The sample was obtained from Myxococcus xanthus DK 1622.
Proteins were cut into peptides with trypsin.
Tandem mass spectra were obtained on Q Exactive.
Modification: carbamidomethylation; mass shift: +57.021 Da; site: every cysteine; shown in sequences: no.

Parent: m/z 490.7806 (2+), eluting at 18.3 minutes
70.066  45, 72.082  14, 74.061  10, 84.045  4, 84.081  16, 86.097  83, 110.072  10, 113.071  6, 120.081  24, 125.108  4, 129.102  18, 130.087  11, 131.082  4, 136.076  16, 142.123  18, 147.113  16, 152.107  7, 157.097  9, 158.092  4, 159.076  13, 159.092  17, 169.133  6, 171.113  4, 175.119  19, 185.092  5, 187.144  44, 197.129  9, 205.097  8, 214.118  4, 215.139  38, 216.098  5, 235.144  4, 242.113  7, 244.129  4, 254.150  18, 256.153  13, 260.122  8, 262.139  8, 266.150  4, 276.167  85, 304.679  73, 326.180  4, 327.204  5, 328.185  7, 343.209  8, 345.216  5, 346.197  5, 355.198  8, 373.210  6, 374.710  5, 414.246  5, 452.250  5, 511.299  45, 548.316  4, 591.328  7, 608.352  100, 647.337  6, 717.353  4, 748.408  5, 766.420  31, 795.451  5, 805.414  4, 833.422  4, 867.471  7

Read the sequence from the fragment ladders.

The uncharged mass of the precursor at m/z 490.7806 (2+) is 979.547 Da.

y ladder as read from the C-terminus, with water plus a proton (19.018) as the base:
y1 175.119: +156.101 = R
y3 343.209: +168.090 = maybe A + P; order not shown
y4 414.246: +71.037 = A
y5 511.299: +97.053 = P
y6 608.352: +97.053 = P
y8 766.420: +158.068 = maybe A + S, or G + T; order not shown
y9 867.471: +101.051 = T
Remainder from the last y ion to MH+: 113.08 = L/I

b series read N-terminus first; origin at a proton (1.007):
b2 215.139: +214.132 = maybe L/I + T; order not shown
b4 373.210: +158.071 = maybe A + S, or G + T; order not shown

Reading, N- to C-terminus: LT<gap 158.071>PPA<gap 168.090>R (unresolved stretches are given as masses). Mass does not tell L from I, so L stands for either.

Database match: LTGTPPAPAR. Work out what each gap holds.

158.071 = GT (calculated 158.069)
168.090 = PA (calculated 168.090)
Calculated mass 979.545 Da; observed 979.547 Da.

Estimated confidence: 99%
Identified fragments: 175.119 (y1) | 343.209 (y3) | 414.246 (y4) | 511.299 (y5) | 256.153 (y5²⁺) | 608.352 (y6) | 304.679 (y6²⁺) | 766.420 (y8) | 867.471 (y9) | 215.139 (b2) | 373.210 (b4) | 158.092 (y1-NH3) | 326.180 (y3-NH3) | 591.328 (y6-NH3) | 346.197 (y7-H2O²⁺) | 748.408 (y8-H2O) | 374.710 (y8-H2O²⁺) | 197.129 (b2-H2O) | 254.150 (b3-H2O) | 452.250 (b5-H2O) | 187.144 (a2) | 131.082 (int TG-CO) | 159.076 (int TG) | 242.113 (int TGT-H2O) | 260.122 (int TGT) | 266.150 (int PPA) | 70.066 (immonium P) | 74.061 (immonium T) | 86.097 (immonium L/I)